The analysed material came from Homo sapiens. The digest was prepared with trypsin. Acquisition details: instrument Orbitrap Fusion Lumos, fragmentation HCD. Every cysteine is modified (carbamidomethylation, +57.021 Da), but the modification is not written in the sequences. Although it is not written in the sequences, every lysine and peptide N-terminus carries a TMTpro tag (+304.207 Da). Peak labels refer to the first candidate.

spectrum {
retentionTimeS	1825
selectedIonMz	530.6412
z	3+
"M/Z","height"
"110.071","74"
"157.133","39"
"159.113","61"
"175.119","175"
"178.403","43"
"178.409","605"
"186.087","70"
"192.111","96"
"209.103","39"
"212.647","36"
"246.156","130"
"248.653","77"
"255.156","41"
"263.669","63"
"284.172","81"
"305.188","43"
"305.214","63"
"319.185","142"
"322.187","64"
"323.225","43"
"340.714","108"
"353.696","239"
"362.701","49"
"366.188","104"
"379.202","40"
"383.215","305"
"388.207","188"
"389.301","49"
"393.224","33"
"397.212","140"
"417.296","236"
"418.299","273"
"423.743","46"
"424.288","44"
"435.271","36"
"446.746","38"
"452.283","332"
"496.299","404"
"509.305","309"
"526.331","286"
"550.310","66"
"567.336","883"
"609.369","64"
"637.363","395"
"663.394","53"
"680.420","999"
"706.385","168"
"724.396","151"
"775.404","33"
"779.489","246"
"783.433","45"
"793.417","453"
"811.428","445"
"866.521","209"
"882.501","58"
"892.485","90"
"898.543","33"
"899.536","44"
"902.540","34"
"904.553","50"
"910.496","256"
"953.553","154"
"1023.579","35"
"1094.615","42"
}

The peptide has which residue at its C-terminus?
Arginine, R.

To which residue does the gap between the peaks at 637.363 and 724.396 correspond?
The residue matching the gap of 87.033 is serine (S), residue mass 87.032.

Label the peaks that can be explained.
y6 = 680.42, y5 = 567.34, b5-H2O = 793.42, b5 = 811.43, y4 = 496.30, b3 = 637.36, b1 = 452.28, b2 = 509.31, y3 = 383.22, b6 = 910.50, y7 = 779.49, y8 = 866.52, y1 = 175.12, b4-H2O = 706.39, y9 = 953.55, b4 = 724.40, y2 = 246.16, y6(2+) = 340.71, y3-NH3 = 366.19, y3(2+) = 192.11, b6-H2O = 892.49, y5(2+) = 284.17, y4(2+) = 248.65, imm H = 110.07, internal GQ = 186.09, y5-NH3 = 550.31, internal AIH = 322.19, a3 = 609.37, whole tag = 305.21, a6 = 882.50, y6-NH3 = 663.39, a5 = 783.43, a1 = 424.29, b8 = 1094.62, internal HA = 209.10, internal LAIH = 435.27, b7 = 1023.58, internal AIHA = 393.22

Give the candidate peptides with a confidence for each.
FGQSSVLAIHAR (0.99)

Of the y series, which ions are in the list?
y1, y2, y3, y4, y5, y6, y7, y8 and y9.

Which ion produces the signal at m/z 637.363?
The peak at m/z 637.363 comes from b3, that is, the first 3 residues (FGQ), charge 1+.

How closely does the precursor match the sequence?
m/z (calc) = 530.6409; error = +0.5 ppm.

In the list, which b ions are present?
b1, b2, b3, b4, b5, b6, b7 and b8.